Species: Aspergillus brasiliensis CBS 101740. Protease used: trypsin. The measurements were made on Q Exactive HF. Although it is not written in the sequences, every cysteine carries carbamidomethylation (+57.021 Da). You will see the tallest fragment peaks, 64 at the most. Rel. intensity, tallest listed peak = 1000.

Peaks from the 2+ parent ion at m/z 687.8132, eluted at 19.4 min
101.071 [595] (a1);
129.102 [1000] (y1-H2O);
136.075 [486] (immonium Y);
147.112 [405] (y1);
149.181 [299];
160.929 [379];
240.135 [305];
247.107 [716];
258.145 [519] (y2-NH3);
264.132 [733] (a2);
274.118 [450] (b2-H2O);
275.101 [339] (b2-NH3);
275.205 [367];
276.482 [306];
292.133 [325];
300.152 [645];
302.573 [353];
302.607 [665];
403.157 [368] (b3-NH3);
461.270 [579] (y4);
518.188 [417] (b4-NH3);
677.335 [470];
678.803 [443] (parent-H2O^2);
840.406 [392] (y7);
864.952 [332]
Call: QYQDYSESVQK
Estimated probability: 0.99
Other possibilities: none found
PTMs: none; Molecular formula: C59H87N15O23; Calculated mass: 1373.6099 Da; Share of listed intensity explained: 57%; Bond coverage: 3 of 10; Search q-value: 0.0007; Precursor neutral mass: 1373.612 Da; Order not fixed by the main ion series: Q1-D4, Y5-E7, S8-Q10